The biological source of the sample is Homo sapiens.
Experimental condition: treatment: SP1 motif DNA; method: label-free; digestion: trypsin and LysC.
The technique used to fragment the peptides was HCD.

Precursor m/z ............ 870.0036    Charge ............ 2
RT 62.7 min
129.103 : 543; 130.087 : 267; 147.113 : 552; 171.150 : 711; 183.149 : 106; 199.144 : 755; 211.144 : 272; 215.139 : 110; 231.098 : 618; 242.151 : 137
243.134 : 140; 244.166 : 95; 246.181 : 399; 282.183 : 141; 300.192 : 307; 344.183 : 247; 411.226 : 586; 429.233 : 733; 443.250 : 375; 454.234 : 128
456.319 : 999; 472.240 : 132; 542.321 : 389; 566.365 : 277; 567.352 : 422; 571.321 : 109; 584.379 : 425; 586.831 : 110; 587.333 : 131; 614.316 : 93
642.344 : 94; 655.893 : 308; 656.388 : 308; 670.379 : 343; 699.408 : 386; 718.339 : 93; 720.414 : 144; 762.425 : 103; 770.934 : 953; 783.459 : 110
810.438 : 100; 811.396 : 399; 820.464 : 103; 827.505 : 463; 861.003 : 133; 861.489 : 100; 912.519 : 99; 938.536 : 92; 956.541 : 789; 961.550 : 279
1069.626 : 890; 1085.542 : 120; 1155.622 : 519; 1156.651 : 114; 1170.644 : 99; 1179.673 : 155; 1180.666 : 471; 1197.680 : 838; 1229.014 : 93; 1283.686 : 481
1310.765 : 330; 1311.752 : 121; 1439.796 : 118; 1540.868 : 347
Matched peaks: 147.113 -> y1; 246.181 -> y2; 456.319 -> y4; 584.379 -> y5; 699.408 -> y6; 827.505 -> y7; 956.541 -> y8; 1069.626 -> y9; 1197.680 -> y10; 1310.765 -> y11; 655.893 -> y11++; 1439.796 -> y12; 720.414 -> y12++; 1540.868 -> y13; 770.934 -> y13++; 820.464 -> y14++; 199.144 -> b2; 300.192 -> b3; 429.233 -> b4; 542.321 -> b5; 670.379 -> b6; 783.459 -> b7; 912.519 -> b8; 1155.622 -> b10; 1283.686 -> b11; 642.344 -> b11++; 129.103 -> y1-H2O; 130.087 -> y1-NH3; 567.352 -> y5-NH3; 938.536 -> y8-H2O; 1179.673 -> y10-H2O; 1180.666 -> y10-NH3; 762.425 -> y13-NH3++; 282.183 -> b3-H2O; 411.226 -> b4-H2O; 171.150 -> a2; 861.003 -> p-H2O++; 861.489 -> p-NH3++; 183.149 -> internal PL-CO; 211.144 -> internal PL; 215.139 -> internal EI-CO; 231.098 -> internal TE; 242.151 -> internal IQ; 243.134 -> internal EI; 344.183 -> internal TEI; 443.250 -> internal VTEI; 454.234 -> internal DQPL; 472.240 -> internal TEIQ
Ranked matches:
1. VVTEIQLEKDQPLVK (confidence 99%)
Modifications: none
Elemental formula: C78H135N19O25
Calculated mass: 1737.9877 Da
Matched intensity: 88%
Bond coverage: 13 of 14
Measured neutral mass: 1737.993 Da